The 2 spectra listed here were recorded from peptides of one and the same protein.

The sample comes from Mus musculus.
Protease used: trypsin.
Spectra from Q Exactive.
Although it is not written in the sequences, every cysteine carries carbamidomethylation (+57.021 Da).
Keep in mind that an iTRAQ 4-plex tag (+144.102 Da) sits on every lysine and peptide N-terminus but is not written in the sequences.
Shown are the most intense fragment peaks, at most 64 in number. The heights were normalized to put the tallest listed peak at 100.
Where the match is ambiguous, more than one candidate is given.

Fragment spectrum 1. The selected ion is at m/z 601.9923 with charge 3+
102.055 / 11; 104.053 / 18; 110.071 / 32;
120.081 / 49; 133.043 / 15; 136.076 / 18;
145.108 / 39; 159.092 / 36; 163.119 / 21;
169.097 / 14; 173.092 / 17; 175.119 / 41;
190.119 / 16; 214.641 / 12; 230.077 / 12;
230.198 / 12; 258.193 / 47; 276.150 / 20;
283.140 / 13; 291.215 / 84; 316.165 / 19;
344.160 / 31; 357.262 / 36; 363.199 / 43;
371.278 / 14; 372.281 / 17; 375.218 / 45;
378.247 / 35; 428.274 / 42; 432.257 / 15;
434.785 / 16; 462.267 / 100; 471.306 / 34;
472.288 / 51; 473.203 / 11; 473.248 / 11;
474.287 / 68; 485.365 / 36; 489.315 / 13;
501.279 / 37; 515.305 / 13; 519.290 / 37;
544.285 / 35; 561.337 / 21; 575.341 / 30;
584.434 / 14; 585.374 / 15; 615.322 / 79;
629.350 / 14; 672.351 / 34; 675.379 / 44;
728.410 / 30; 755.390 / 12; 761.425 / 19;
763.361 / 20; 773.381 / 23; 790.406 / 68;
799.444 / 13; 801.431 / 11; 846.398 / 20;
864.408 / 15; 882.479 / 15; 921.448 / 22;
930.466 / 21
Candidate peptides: {"SSISPGQELWFHK": "99%"}
What each peak is:
291.215  y(1)
120.081  immonium F
428.274  y(2)
145.108  cleaved tag
501.279  b(4)-H2O
519.290  b(4)
159.092  immonium W
110.071  immonium H
575.341  y(3)
930.466  b(8)
761.425  y(4)
432.257  b(3)
283.140  internal PGQ
214.641  y(2)++
102.055  immonium E

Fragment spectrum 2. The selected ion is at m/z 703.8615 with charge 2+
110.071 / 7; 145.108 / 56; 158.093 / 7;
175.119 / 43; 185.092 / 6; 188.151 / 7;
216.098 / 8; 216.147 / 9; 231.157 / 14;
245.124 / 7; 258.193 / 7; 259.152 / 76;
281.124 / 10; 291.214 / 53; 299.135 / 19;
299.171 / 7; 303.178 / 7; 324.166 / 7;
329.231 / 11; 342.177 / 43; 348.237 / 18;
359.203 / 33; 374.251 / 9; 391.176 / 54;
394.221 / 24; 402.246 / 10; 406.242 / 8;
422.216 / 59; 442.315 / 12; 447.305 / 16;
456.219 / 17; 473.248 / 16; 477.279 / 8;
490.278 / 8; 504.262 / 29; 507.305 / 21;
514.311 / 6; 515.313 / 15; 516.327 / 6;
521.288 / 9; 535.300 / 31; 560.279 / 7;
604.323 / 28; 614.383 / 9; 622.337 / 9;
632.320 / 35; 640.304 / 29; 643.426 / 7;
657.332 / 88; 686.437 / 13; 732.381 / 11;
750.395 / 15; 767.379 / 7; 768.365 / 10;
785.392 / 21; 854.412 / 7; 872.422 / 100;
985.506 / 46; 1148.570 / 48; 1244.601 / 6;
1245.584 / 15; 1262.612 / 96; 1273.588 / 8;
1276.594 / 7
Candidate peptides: {"NYLSQPSNPSR": "99%"}
What each peak is:
872.422  y(8)
657.332  y(6)
259.152  b(1)
422.216  b(2)
145.108  cleaved tag
1148.570  y(10)
985.506  y(9)
175.119  y(1)
342.177  y(3)-NH3
359.203  y(3)
535.300  b(3)
640.304  y(6)-NH3
604.323  b(4)-H2O
394.221  a(2)
507.305  a(3)
785.392  y(7)
299.135  internal PSN
456.219  y(4)-NH3
473.248  y(4)
750.395  b(5)
231.157  a(1)
732.381  b(5)-H2O
768.365  y(7)-NH3
281.124  internal PSN-H2O
622.337  b(4)
216.098  internal SQ
854.412  y(8)-H2O
767.379  y(7)-H2O
245.124  y(2)-NH3
560.279  y(5)
158.093  y(1)-NH3
185.092  internal PS

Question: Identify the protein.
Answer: Endothelial lipase (Lipg, Q9WVG5).

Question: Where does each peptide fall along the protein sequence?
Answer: NYLSQPSNPSR (432-442), SSISPGQELWFHK (470-482).

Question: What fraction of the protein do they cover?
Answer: 5% of the sequence (24 out of 500 residues).